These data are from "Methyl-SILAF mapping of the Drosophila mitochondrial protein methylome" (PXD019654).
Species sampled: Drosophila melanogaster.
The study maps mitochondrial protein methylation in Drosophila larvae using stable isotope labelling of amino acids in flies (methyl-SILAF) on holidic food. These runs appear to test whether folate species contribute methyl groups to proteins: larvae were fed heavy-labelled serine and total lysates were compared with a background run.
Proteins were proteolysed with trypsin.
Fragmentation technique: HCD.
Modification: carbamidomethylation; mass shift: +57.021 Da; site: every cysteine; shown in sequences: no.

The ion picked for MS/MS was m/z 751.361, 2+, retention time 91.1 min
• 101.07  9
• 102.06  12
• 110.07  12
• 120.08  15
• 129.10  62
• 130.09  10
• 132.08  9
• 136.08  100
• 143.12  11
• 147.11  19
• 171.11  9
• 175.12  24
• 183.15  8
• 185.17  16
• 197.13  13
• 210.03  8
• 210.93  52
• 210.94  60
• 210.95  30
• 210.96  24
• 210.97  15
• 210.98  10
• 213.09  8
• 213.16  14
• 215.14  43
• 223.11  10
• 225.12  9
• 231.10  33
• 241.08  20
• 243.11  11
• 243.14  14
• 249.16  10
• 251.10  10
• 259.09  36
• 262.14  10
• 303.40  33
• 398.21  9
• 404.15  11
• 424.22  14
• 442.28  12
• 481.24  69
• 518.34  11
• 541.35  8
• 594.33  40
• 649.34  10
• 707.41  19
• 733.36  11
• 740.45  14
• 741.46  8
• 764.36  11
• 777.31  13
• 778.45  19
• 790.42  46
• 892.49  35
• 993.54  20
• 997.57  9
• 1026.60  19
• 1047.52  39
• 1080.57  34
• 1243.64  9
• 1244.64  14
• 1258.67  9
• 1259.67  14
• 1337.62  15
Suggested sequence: EEYSTNALIGNYK
Estimated confidence: fairly high
PTMs: none
Formula: C66H100N16O24
Monoisotopic mass: 1500.7096 Da
Explained intensity: 43%
Backbone bonds with an ion: 10 of 12
Source protein: 3-hydroxyisobutyryl-CoA hydrolase, mitochondrial (Hibch, Q86BP1)
Position in protein: 125-137
Annotation: 147.11 = y1, 424.22 = y3, 481.24 = y4, 594.33 = y5, 707.41 = y6, 778.45 = y7, 892.49 = y8, 993.54 = y9, 1080.57 = y10, 1243.64 = y11, 259.09 = b2, 129.10 = y1-H2O, 130.09 = y1-NH3, 241.08 = b2-H2O, 404.15 = b3-H2O, 777.31 = b7-H2O, 102.06 = a1, 231.10 = a2, 136.08 = Imm-Y